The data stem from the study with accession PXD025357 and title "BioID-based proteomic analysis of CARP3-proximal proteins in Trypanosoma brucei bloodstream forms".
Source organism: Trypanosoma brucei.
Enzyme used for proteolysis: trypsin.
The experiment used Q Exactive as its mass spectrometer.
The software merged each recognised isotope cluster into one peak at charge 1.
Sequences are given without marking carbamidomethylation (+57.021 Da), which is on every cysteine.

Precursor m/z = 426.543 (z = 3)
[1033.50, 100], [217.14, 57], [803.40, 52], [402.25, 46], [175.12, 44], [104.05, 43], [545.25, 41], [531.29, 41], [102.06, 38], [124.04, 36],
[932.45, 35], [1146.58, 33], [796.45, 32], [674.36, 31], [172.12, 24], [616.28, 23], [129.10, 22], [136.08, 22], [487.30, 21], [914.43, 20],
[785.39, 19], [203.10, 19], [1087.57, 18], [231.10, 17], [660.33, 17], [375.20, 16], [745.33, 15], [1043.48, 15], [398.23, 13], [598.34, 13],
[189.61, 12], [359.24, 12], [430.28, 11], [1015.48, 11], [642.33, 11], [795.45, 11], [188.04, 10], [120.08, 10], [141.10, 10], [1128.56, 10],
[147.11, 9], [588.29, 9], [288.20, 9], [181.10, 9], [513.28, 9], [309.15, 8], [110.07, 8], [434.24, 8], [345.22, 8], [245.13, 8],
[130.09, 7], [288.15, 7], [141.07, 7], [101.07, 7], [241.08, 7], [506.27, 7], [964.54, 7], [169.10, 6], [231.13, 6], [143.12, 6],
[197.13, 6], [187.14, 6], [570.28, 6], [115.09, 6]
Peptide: MLTEEGNKAER
Confidence: 99%
Mods: none
Chemical formula: C51H88N16O20S
Monoisotopic mass: 1276.6082 Da
Bond coverage: 7 of 10
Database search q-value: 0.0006
Residues the ladder does not order: G6-K8, A9-E10
Peak assignments: 102.06 -> E immonium, 104.05 -> M immonium, 175.12 -> y1, 217.14 -> a2, 245.13 -> b2, 375.20 -> y3, 674.36 -> y6, 785.39 -> y7-H2O, 803.40 -> y7, 914.43 -> y8-H2O, 932.45 -> y8, 1015.48 -> y9-H2O, 1033.50 -> y9, 1128.56 -> y10-H2O, 1146.58 -> y10